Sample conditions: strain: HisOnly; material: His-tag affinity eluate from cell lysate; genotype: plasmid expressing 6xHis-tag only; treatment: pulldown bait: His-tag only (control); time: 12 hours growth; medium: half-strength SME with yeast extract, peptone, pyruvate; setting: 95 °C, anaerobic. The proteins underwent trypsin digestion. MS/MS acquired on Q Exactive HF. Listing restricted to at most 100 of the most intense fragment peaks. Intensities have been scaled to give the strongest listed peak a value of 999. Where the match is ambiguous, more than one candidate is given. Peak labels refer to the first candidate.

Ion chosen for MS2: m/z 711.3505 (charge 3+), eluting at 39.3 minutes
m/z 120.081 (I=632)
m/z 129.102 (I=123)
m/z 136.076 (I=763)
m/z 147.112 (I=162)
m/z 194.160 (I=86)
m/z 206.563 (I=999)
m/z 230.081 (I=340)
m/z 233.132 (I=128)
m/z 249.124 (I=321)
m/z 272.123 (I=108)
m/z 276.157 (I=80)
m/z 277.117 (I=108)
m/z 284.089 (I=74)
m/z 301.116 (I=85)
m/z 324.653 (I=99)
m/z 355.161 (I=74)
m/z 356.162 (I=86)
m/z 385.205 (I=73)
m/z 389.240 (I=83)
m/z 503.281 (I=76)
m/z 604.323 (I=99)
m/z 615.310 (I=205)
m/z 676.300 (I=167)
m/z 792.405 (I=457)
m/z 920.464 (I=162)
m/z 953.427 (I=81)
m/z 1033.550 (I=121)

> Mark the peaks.
147.112 y1 +K, 276.157 y2 +E, 389.240 y3 +I, 503.281 y4 +N, 604.323 y5 +T, 792.405 y7 +ST, 920.464 y8 +Q, 1033.550 y9 +L, 277.117 b2 +FE, 676.300 b6, 129.102 y1-H2O, 249.124 a2, 272.123 int(GDV), 301.116 int(QGD), 385.205 int(GDVI), 120.081 F immonium, 136.076 Y immonium

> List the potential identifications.
1) FEQGDVIYM(+15.99)LQSTTNIEK 90%

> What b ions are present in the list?
b2 and b6.

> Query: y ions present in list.
y1, y2, y3, y4, y5, y7, y8 and y9.

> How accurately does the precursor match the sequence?
m/z calculated: 711.3454. Resulting error: +7.2 ppm.